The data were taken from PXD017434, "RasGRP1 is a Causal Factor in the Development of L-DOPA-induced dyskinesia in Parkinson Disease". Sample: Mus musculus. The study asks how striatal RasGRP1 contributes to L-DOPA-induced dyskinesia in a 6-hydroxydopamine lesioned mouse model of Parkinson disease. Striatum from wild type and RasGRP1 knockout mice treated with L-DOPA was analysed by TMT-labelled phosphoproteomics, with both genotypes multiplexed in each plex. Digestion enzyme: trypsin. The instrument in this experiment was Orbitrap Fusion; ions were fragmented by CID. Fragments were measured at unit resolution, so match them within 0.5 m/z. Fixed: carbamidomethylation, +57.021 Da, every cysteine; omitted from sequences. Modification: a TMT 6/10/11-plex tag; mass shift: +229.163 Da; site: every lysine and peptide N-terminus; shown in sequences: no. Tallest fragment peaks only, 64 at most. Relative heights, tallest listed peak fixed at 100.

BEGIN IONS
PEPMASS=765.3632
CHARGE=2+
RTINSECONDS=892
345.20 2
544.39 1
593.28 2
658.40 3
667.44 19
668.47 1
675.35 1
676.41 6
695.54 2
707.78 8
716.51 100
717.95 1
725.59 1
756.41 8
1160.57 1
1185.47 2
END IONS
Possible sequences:
#1 DRS[Phospho]PIRGS[Phospho]PR (highly likely, 90%)
Modifications: phosphorylation on S3 and phosphorylation on S8
Precursor error: +0.2 ppm
Intensity explained: 82%
Backbone bonds with an ion: 1 of 9
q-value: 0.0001
Protein: Nuclear receptor coactivator 5 (Ncoa5, Q91W39)
Precursor neutral mass: 1528.712 Da
Residues the ladder does not order: R2-R10
Fragment assignments:
| m/z | ion |
|---|---|
| 345.20 | b_1 |
| 667.44 | y_6-H3PO4 or b_4-H3PO4 |
| 716.51 | precursor-H3PO4²⁺ |
| 756.41 | precursor-H2O²⁺ |
| 1160.57 | b_8-H3PO4 |